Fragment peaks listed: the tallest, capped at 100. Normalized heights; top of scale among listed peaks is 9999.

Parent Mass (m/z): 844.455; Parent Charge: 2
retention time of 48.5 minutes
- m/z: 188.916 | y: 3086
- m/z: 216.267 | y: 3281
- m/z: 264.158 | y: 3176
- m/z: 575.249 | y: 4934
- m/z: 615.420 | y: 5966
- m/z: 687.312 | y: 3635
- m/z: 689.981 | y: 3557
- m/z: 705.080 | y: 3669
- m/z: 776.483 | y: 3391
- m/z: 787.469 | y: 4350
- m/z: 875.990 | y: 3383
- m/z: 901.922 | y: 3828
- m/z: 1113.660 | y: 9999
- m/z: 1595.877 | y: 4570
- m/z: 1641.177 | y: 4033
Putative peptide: M(+15.99)EANIVQVGDLLTIR
Reliability: possible, 60%
Lower-ranked matches: something unlisted [possible, 40%]
Fragment matches: 615.420 = y5 | 787.469 = y7 | 1113.660 = y10 | 575.249 = b5

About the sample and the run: The biological source of the sample is Chlorobaculum tepidum TLS. Recorded for this sample: material: extracellular sulfur globules; time: 20 hours post incubation. The proteins underwent trypsin digestion. Fragmentation type: HCD.